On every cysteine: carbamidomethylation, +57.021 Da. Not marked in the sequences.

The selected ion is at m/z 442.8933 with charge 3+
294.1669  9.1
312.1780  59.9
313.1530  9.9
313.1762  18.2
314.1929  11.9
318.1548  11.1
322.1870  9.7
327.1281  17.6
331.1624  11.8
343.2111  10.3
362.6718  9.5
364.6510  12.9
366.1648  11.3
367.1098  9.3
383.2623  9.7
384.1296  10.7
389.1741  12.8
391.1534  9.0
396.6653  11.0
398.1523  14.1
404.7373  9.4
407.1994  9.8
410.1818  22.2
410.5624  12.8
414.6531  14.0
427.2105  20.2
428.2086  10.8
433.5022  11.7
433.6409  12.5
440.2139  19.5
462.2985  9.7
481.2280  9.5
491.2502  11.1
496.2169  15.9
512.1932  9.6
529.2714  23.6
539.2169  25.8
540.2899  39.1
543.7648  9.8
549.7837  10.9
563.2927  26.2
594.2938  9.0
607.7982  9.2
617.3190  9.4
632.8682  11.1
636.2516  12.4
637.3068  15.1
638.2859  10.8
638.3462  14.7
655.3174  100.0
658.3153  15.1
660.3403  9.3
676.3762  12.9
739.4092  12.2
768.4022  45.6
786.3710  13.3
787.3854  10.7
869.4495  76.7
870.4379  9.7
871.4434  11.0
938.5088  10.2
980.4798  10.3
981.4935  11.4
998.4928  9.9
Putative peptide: LDTQTIDIDHR (prob. 99%)
Chemical formula: C55H91N17O21
Calculated monoisotopic mass: 1325.6575 Da
Share of listed intensity explained: 44%
Protein match: Beta-lactamase-related domain-containing protein (EDS130_LOCUS39084, A0A816A8J7)
Position in protein: 358-368
Neutral mass: 1325.658 Da
Fragment annotation:
y2-H2O	294.17
y2	312.18
internal TQT-H2O	313.15
internal TQT	331.16
y3-NH3	410.18
y3	427.21
b4-H2O	440.21
y4	540.29
y9 2+	549.78
y5-H2O	637.31
y5-NH3	638.29
y5	655.32
y6	768.40
b7	787.39
y7	869.45
y8-NH3	980.48

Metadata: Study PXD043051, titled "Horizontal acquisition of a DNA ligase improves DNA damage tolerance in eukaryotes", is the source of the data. The origin of the sample is Adineta vaga. Recorded for this sample: material: whole animal soluble protein extract. The peptides come from proteins digested with trypsin. The mass spectrometer used for acquisition was timsTOF Pro.